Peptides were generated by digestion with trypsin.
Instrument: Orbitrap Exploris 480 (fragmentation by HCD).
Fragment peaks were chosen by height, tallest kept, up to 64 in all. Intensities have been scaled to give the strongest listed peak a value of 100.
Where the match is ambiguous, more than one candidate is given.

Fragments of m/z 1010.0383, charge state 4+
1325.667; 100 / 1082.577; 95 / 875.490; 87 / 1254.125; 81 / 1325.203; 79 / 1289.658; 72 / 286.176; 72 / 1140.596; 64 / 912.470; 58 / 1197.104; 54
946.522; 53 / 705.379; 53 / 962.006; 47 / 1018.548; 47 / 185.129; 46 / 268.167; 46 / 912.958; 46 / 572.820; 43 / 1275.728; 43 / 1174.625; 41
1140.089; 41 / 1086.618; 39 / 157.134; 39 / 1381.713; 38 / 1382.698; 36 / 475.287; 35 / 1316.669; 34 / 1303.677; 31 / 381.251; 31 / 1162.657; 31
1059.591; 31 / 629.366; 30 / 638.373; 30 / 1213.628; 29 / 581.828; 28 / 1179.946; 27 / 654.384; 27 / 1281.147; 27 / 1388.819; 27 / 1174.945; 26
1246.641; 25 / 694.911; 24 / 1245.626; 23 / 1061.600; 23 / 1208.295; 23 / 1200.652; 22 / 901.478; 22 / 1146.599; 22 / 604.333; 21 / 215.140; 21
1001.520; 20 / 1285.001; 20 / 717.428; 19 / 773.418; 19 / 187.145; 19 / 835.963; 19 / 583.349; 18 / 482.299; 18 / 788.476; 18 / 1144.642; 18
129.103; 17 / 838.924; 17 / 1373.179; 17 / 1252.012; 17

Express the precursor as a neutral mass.
Subtract 1.00728 from the m/z and multiply the result by 4: 4036.124 Da.

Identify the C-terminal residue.
K = lysine.

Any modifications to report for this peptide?
No modification to report.

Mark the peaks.
y4 475.287; y5 604.333; y6 705.379; y8 875.490; y9 946.522; y10 1059.591; y11 1174.625; y12 1303.677; y14++ 773.418; y15++ 838.924; y16++ 912.470; y17++ 962.006; y18++ 1018.548; y20++ 1082.577; y21++ 1140.089; y22++ 1197.104; y23++ 1254.125; y24++ 1289.658; y26++ 1381.713; y33+++ 1179.946; y34+++ 1213.628; y36+++ 1285.001; b2 185.129; b3 286.176; b10 1061.600; b11 1162.657; b11++ 581.828; b12 1275.728; b12++ 638.373; b13 1388.819; b13++ 694.911; b20++ 1001.520; b24++ 1246.641; y1-H2O 129.103; y23-NH3++ 1245.626; y24-NH3++ 1281.147; y25-NH3++ 1316.669; y26-NH3++ 1373.179; b3-H2O 268.167; b4-H2O 381.251; b5-H2O 482.299; b6-H2O 583.349; b7-H2O 654.384; b11-H2O 1144.642; b11-H2O++ 572.820; b12-H2O++ 629.366; a2 157.134; int. TL-CO 187.145; int. TL 215.140; y21++ isotope 1140.596

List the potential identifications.
LATLTTAFNKTLLAANNDGALVFMNKEDLAGLTESQLK
Est. probability: 99%